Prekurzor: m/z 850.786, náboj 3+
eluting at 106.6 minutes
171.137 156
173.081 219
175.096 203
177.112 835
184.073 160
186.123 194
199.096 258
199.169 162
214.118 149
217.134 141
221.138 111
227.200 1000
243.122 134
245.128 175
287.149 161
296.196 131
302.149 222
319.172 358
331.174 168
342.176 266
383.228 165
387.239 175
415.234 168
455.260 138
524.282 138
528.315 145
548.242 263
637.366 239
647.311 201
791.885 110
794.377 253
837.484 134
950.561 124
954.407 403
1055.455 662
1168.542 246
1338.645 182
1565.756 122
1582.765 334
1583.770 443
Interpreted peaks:
ion	m/z
y3	319.172
y5	548.242
y6	647.311
y7	794.377
y8	954.407
y9	1055.455
y10	1168.542
y12	1338.645
y14	1582.765
y14++	791.885
b2	214.118
b3	342.176
b4	455.260
b5-H2O	524.282
b6-H2O	637.366
b8-H2O	837.484
b9-H2O	950.561
a2	186.123
internal PF-CO	217.134
internal PF	245.128
internal PFG	302.149
internal IPFG	415.234
internal PFGLL	528.315
y14 isotope	1583.770
First choice: NVQLSLLSIPFGLLTC[Carbamidomethyl]FVNDGSR
Chance of being right: 0.99
Chemical formula: C114H184N30O34S; Calculated mass: 2549.3312 Da; Explained intensity: 58%; Cleavages seen: 12 of 22; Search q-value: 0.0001; Species: Drosophila melanogaster; Order not shown by the fragments: N1-V2, S5-I9, P10-F11, G12-L13, N19-D20, G21-R23

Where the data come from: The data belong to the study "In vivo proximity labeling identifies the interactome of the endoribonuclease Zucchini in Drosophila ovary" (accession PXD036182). The sample material stems from Drosophila melanogaster. Ovaries lysed in SDS, acetone precipitated, urea denatured, reduced, alkylated, trypsin digested; biotinylated peptides enriched on streptavidin beads and eluted with acetonitrile/TFA; label-free LC-MS/MS on Orbitrap Eclipse. Sample conditions: material: ovary; genotype: transgenic Zucchini-TurboID; treatment: bait: Zucchini-TurboID; extract: streptavidin-enriched biotinylated peptides. Cleavage enzyme: trypsin. For these measurements the instrument was Orbitrap Eclipse and fragmentation was done by HCD.